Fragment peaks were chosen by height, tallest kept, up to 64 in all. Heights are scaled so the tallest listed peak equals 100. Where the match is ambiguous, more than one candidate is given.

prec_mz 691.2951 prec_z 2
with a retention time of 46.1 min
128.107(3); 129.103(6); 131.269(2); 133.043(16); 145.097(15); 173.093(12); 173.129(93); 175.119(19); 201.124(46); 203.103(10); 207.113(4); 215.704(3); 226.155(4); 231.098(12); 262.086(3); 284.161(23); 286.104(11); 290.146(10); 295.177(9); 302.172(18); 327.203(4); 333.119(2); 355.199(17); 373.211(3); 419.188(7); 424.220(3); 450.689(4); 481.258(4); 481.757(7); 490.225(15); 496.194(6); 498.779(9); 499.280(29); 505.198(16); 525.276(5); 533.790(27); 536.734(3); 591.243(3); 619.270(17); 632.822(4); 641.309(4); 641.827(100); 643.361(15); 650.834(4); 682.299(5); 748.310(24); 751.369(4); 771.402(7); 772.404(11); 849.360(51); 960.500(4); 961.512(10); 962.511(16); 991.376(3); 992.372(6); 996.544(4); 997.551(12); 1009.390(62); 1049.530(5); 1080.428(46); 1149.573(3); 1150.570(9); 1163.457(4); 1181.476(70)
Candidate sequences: {"SITAC(+57.02)TEEAEDR": "99%"}
Mods: carbamidomethylation on C5
Formula: C53H88N16O25S
Neutral mass: 1380.576 Da
Residues the ladder does not order: S1-I2
Marked peaks: 133.043 -> immonium C(cam) | 145.097 -> internal TA-28 | 173.093 -> internal TA | 173.129 -> a2 | 175.119 -> y1 | 201.124 -> b2 | 203.103 -> internal TE-28 | 231.098 -> internal TE | 262.086 -> internal C(+57.02)T | 284.161 -> b3-18 | 290.146 -> y2 | 302.172 -> b3 | 355.199 -> b4-18 | 373.211 -> b4 | 419.188 -> y3 | 490.225 -> y4 | 496.194 -> y8-18^2+ | 505.198 -> y8^2+ | 591.243 -> y10^2+ | 619.270 -> y5 | 682.299 -> precursor-18^2+ | 748.310 -> y6 | 849.360 -> y7 | 991.376 -> y8-18 | 992.372 -> y8-17 | 1009.390 -> y8 | 1080.428 -> y9 | 1163.457 -> y10-18 | 1181.476 -> y10

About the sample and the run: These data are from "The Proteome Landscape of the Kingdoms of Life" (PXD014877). Experimental condition: organism: Gallus gallus; fraction: high-pH fraction 7. For digestion, trypsin was used. Acquisition: HCD on Q Exactive.